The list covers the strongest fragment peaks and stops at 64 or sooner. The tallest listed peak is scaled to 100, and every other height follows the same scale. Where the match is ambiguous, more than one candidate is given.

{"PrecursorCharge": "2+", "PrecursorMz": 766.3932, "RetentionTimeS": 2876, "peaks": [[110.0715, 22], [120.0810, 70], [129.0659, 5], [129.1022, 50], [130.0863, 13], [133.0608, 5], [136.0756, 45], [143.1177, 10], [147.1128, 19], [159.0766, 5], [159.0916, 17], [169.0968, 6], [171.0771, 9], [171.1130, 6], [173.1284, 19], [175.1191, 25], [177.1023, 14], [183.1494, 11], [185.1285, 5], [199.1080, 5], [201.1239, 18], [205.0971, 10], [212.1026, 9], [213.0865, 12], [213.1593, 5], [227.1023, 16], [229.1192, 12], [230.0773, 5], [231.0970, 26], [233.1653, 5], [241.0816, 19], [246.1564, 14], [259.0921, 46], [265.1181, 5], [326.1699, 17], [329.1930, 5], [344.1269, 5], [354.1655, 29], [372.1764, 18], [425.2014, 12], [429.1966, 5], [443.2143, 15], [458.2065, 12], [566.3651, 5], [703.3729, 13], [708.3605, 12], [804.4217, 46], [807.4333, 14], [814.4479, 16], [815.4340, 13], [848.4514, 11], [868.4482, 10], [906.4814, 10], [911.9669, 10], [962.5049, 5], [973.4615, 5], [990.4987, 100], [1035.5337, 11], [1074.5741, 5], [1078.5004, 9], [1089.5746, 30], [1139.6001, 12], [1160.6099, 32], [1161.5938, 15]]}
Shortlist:
  EEIAVWTNLTEAR 99%
PTMs: none; Mass error: +2.6 ppm; Bonds covered: 8 of 12; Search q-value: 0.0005; Precursor neutral mass: 1530.772 Da; Order not shown by the fragments: N8-E11
Ions assigned: 143.1177 -> AV-CO internal | 159.0916 -> W immonium | 171.1130 -> AV internal | 175.1191 -> y1 | 185.1285 -> IA internal | 231.0970 -> a2 | 241.0816 -> b2-H2O | 246.1564 -> y2 | 259.0921 -> b2 | 354.1655 -> b3-H2O | 372.1764 -> b3 | 425.2014 -> b4-H2O | 443.2143 -> b4 | 703.3729 -> y6 | 804.4217 -> y7 | 990.4987 -> y8 | 1089.5746 -> y9 | 1160.6099 -> y10

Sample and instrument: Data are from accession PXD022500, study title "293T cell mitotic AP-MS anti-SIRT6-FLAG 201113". The biological source of the sample is Homo sapiens. The study asks how SIRT6 and the anaphase-promoting complex (APC/C) regulate each other during mitosis. HEK293T cells stably expressing FLAG-tagged SIRT6 or an empty vector were arrested in mitosis with paclitaxel, and anti-FLAG immunoprecipitates were analysed by affinity purification mass spectrometry to find SIRT6 interaction partners. Conditions of this sample: strain: HEK293T; material: cells; treatment: paclitaxel (mitotic arrest); time: mitosis; medium: DMEM with 10% fetal bovine serum; extract: anti-FLAG immunoprecipitation, in-gel digest. The peptides come from proteins digested with trypsin. Fragment spectra were generated by HCD and measured on Q Exactive HF.